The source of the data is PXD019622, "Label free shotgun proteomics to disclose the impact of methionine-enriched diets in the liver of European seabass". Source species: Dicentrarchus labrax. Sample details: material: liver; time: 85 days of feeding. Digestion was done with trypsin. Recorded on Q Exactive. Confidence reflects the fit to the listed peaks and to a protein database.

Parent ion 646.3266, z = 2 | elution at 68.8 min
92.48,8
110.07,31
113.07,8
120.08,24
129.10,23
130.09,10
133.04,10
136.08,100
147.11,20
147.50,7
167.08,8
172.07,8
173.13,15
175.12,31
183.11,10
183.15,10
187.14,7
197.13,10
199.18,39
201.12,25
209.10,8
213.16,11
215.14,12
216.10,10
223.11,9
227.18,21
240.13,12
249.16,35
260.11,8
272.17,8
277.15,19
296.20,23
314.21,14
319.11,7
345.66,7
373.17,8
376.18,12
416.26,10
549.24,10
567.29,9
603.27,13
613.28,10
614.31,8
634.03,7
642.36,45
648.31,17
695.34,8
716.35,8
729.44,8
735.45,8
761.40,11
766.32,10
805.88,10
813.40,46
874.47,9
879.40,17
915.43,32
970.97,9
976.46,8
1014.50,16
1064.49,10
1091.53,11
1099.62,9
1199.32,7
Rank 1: VTGC[+57.0215]LIVC[+57.0215]VDR - confident, 99%
Elemental formula: C53H94N16O17S2
Theoretical neutral mass: 1290.6424 Da
Precursor error: -2.9 ppm
Bonds covered: 6 of 10
Protein match: H/ACA ribonucleoprotein complex subunit DKC1 (dkc1, A0A8C4E0R6)
Residues: 124-134
Species: Dicentrarchus labrax
Annotation: 133.04 C(cam) immonium; 173.13 a2; 175.12 y1; 183.11 b2-H2O; 201.12 b2; 240.13 b3-H2O; 549.24 y4; 648.31 y5; 761.40 y6; 874.47 y7; 1091.53 y9